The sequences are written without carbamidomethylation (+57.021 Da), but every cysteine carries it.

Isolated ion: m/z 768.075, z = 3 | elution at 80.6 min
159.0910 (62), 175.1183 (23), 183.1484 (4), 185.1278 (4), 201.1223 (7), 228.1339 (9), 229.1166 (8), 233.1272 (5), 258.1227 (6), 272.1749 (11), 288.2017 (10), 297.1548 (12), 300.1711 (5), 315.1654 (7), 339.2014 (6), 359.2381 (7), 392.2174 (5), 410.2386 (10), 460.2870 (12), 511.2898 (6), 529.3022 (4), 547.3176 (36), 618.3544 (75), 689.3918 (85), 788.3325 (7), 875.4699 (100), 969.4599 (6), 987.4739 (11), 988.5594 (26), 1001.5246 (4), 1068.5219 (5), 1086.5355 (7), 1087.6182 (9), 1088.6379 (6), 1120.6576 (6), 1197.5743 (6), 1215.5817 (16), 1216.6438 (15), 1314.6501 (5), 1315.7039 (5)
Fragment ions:
y1 175.1183
y2 288.2017
y3 359.2381
y4 460.2870
y5 547.3176
y6 618.3544
y7 689.3918
y8 875.4699
y9 988.5594
y10 1087.6182
b3 228.1339
b4 315.1654
b11 987.4739
b12 1086.5355
b13 1215.5817
b14 1314.6501
b4-H2O 297.1548
b5-H2O 410.2386
b6-H2O 511.2898
b11-H2O 969.4599
b12-H2O 1068.5219
b13-H2O 1197.5743
internal AI 185.1278
internal SI 201.1223
internal VE 229.1166
internal WA 258.1227
internal LW-CO 272.1749
internal LW 300.1711
imm(W) 159.0910
Peptide matches: {"GVASITSQGDAVEVLWAASTAIR": "99%"}
Mods: none
Chemical formula: C100H164N28O34
Calculated mass: 2301.1965 Da
Backbone bonds with an ion: 14 of 22
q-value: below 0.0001
Protein match: PsbP C-terminal domain-containing protein (PTTT1_LOCUS44859, A0A8J9T4G4)
Protein positions: 254-276
Organism: Phaeodactylum tricornutum
Observed mass: 2301.203 Da
Order not fixed by the main ion series: G1-A3, I5-A11

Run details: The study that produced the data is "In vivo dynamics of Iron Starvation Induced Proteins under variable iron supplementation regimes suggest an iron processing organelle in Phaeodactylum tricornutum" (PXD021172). The sample comes from Phaeodactylum tricornutum. The sample: material: cells. Proteins were subjected to digestion with trypsin. Instrument used: Q Exactive Plus.